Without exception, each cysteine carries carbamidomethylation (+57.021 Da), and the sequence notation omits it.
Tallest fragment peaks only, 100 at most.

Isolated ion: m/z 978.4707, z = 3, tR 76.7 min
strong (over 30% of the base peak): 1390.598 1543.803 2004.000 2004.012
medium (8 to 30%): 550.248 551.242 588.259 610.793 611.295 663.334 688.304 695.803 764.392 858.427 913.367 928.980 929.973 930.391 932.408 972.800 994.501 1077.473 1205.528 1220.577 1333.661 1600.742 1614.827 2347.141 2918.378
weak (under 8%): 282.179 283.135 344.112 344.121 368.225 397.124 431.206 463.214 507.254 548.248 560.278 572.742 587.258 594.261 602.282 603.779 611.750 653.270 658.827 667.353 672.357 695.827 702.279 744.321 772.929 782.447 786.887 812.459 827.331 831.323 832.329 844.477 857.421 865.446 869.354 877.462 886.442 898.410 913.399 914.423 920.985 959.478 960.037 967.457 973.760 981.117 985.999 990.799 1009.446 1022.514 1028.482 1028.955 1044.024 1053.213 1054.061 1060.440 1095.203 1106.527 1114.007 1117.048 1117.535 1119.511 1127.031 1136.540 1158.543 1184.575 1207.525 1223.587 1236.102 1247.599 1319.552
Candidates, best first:
  GTNWQDEVFQNAPIINNDLTISGGSDK, probability 99%
Modified residues: none
Formula: C126H193N35O46
Theoretical neutral mass: 2932.3839 Da
Error: +2.2 ppm
Share of listed intensity explained: 55%
Backbone bonds with an ion: 16 of 26
Taxon: Flavobacterium johnsoniae
Measured neutral mass: 2932.390 Da
Identified fragments: y15 1543.803, b12 1390.598, y19 2004.000, y12 1220.577, y6 550.248, b14 1600.742, b8 930.391, y13 1333.661, y16 1614.827, y8 764.392, y18^2 928.980, b9 1077.473, y7 663.334, precursor-NH3^3 972.800, y12^2 isotope 611.295, y22 2347.141, b8-NH3 913.367, b10 1205.528, y12^2 610.793, y11 1106.527, b6 702.279, b5 587.258, internal NND 344.121, b11 1319.552, internal API 282.179, y13-NH3^2 658.827, b7 831.323, y12-NH3^2 602.282, y9 877.462, y5 463.214, b9-NH3 1060.440

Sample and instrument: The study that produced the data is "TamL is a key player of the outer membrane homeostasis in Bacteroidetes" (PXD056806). Organism of origin: Flavobacterium johnsoniae. Sample details: medium: CYE medium. Protease: trypsin. Acquisition instrument: timsTOF Pro.